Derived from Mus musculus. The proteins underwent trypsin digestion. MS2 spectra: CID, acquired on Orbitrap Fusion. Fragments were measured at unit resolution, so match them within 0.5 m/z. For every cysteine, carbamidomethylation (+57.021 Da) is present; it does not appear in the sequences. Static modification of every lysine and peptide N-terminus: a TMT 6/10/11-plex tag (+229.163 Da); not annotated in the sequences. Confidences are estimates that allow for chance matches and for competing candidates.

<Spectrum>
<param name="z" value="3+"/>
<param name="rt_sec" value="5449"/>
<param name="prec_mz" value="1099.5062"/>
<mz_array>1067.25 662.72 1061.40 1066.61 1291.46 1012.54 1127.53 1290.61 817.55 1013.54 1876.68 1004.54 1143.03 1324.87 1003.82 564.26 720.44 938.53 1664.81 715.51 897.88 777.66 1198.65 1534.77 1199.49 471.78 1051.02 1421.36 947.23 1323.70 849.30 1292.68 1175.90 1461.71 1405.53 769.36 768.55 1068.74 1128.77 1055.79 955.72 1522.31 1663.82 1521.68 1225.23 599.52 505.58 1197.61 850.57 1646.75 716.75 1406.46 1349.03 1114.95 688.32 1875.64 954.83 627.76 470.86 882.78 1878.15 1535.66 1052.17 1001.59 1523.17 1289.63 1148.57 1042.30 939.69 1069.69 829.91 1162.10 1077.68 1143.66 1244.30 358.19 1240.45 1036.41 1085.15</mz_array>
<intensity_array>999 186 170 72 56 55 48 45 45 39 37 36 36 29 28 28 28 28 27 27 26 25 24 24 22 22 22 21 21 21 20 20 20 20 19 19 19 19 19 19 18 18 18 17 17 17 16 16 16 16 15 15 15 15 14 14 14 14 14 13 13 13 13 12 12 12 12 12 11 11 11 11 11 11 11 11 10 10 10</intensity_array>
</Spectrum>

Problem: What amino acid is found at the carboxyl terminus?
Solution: K = lysine.

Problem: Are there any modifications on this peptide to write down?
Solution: Yes, the peptide bears phosphorylation on S9.

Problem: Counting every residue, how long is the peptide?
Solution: Residues: 22.

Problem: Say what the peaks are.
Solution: 720.44 -> y4, 1012.54 -> y6, 1127.53 -> y7, 1290.61 -> y8, 1534.77 -> y10, 938.53 -> y13++, 1291.46 -> y20++, 715.51 -> b2, 471.78 -> b4++, 817.55 -> b11++, 1143.03 -> b16++, 1421.36 -> y21-H3PO4++, 662.72 -> b9-H3PO4++, 1664.81 -> b12-H3PO4, 897.88 -> b13-H3PO4++, 1175.90 -> b17-H3PO4++, 1067.25 -> prec-H3PO4+++, 1013.54 -> y6 iso1, 1535.66 -> y10 iso1

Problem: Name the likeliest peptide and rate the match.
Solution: QKPENAAGS(ph)PDEEDYDYESQEK, near certain

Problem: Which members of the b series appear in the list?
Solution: b2, b4, b11 and b16.